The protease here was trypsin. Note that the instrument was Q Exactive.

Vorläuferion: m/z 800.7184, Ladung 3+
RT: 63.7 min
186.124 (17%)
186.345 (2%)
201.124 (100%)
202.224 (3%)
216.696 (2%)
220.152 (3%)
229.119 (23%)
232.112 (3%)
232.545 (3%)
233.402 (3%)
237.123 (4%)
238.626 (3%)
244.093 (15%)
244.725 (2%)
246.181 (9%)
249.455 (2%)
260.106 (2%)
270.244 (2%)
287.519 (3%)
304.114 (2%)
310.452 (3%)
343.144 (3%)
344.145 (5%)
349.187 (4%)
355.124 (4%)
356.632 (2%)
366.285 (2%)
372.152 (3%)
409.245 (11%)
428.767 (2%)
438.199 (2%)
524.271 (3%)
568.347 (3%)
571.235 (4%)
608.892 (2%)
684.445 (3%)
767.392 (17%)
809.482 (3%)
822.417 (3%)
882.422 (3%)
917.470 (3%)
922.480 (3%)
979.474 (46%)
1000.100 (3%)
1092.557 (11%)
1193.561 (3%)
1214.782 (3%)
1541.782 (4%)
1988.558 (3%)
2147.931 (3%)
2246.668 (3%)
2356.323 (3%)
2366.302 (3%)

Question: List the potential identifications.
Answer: {"DIDQQC(+57.02)VTYGKLPDGSVDYVK": "almost certain, 99%"}

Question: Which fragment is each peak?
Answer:
| m/z | ion |
|---|---|
| 186.124 | internal-GK |
| 201.124 | a2 |
| 229.119 | b2 |
| 232.112 | internal-C(+57.02)V-CO |
| 244.093 | internal-DQ |
| 246.181 | y2 |
| 260.106 | internal-C(+57.02)V |
| 344.145 | b3 |
| 349.187 | internal-YGK |
| 372.152 | internal-DQQ |
| 409.245 | y3 |
| 524.271 | y4 |
| 571.235 | internal-PDGSVD |
| 767.392 | y7 |
| 882.422 | y8 |
| 979.474 | y9 |
| 1092.557 | y10 |
| 1541.782 | y14 |

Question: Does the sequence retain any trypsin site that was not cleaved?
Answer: The number of missed sites is 1: after K11.

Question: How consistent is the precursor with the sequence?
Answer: A theoretical m/z of 800.7178 puts the error at +0.8 ppm.

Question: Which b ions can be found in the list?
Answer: b2 and b3.